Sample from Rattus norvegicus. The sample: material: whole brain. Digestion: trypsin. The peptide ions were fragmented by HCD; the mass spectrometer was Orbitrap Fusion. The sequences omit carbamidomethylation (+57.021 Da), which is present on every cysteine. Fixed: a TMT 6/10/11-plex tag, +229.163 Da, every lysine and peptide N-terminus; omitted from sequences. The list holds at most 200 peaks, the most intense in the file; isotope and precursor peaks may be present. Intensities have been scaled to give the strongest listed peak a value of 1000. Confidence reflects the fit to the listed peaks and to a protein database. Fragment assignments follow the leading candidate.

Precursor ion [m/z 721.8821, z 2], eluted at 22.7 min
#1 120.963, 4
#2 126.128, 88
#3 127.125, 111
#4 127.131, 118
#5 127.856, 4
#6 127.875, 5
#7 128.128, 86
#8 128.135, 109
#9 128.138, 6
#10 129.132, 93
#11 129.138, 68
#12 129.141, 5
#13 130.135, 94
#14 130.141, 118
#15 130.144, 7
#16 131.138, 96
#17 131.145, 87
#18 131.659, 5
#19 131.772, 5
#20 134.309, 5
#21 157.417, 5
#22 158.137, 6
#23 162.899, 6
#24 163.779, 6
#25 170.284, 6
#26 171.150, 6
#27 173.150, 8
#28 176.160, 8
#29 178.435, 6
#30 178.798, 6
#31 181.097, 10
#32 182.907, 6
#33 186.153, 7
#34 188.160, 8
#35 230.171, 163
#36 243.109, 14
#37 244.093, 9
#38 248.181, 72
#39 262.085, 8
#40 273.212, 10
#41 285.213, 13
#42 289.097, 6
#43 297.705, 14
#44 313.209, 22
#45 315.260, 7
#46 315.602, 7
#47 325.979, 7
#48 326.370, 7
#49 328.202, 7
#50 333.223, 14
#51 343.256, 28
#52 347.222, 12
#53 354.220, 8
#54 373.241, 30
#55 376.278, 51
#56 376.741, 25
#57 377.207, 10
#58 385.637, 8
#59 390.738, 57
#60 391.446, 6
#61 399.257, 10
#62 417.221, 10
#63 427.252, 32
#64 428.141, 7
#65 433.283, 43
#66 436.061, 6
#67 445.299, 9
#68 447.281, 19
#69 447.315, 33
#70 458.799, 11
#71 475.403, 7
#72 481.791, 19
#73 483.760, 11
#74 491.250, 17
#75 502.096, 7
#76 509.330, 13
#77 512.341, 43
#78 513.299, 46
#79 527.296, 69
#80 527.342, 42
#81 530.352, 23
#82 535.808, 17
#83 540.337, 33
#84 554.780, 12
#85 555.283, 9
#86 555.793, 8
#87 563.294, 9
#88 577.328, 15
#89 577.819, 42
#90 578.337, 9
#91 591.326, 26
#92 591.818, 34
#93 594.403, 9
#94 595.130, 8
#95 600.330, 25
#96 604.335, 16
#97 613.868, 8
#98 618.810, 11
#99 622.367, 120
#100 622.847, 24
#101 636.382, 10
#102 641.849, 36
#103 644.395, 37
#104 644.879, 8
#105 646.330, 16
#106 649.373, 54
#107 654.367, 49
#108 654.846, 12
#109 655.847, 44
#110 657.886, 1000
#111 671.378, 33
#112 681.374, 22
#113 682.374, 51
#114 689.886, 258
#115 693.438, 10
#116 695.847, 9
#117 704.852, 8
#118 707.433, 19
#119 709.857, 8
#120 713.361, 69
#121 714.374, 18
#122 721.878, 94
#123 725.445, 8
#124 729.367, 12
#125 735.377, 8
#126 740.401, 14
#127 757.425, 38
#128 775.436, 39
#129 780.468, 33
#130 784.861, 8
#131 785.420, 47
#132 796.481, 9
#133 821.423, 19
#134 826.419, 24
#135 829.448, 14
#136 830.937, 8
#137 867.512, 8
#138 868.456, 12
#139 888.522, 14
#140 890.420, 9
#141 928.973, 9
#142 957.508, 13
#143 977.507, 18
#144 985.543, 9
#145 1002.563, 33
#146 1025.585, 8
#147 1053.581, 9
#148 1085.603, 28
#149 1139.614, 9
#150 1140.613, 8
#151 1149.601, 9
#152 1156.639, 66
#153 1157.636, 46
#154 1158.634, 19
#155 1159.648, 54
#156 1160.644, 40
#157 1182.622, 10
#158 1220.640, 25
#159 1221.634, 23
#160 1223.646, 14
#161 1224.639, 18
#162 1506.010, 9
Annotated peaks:
y1 376.278
y2 447.315
b1 377.207
b2 491.250
b3 604.335
b4 735.377
y3-CH4SO 530.352
y3-NH3 577.328
y4-CH4SO 644.395
y5-CH4SO 775.436
y6-CH4SO 888.522
y7-CH4SO 1002.563
b2-CH4SO 427.252
b3-CH4SO 540.337
b4-CH4SO 671.378
b5-CH4SO 785.420
precursor-CH4SO^2 689.886
whole tag 230.171
reporter 126.128
reporter 127.125
reporter 127.131
reporter 128.128
reporter 128.135
reporter 128.138
reporter 129.132
reporter 129.138
reporter 129.141
reporter 130.135
reporter 130.141
reporter 130.144
reporter 131.138
reporter 131.145
Best hit: M[Oxidation]NLMNM[Oxidation]AK (50%) or M[Oxidation]NLM[Oxidation]NMAK (40%)
Neutral mass: 1441.750 Da